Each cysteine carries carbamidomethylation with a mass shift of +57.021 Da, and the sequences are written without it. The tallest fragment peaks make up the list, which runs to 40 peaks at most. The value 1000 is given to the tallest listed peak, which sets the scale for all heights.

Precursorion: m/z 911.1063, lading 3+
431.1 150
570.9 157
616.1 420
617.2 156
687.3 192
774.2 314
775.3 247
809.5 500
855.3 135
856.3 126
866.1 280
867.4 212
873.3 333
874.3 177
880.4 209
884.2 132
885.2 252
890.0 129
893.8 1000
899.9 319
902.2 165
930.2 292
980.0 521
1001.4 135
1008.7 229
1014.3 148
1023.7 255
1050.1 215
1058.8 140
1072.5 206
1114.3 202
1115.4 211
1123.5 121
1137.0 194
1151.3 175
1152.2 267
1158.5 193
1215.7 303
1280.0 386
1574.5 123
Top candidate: EM(+15.99)LAQQGVQLGDTSVQQQSAGQQQR (fairly confident, 90%)
Chemical formula: C109H183N37O43S
Calculated monoisotopic mass: 2730.2991 Da
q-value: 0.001
Order taken from the database: E1-Q5, Q6-V8, G11-V15, Q18-S19, G21-Q22, Q23-R25
Peak labels: 809.5: y15++; 616.1: y5+; 873.3: b8+; 774.2: b7+ or y7+; 930.2: y17++; 866.1: y16++; 885.2: y8-NH3+; 1072.5: y20++; 1114.3: b10+; 1158.5: y10+; 687.3: y6+; 874.3: b8+ isotope; 1151.3: b22++; 902.2: y8+; 617.2: y5+ isotope; 431.1: y3+; 1058.8: b20++; 1001.4: b9+; 855.3: b8-H2O+

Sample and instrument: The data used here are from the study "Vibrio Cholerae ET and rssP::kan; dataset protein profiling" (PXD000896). Sample origin: Vibrio cholerae. The study asks how the rhomboid-like protease rhombosortase (RssP) affects the release of GlyGly-CTERM proteins such as the serine protease VesB by Vibrio cholerae. Culture supernatants of wild type and an rssP::kan insertion mutant grown in LB were pooled from three experiments, separated by SDS-PAGE into ten gel segments and compared by spectral counting. Sample conditions: strain: N16961 (El Tor O1); material: culture supernatant; genotype: wild type; medium: LB broth; fraction: gel segment 10. Peptides were generated by digestion with trypsin. Spectrometer: LTQ Orbitrap Velos. Low-resolution MS/MS; allow 0.5 m/z on fragment masses.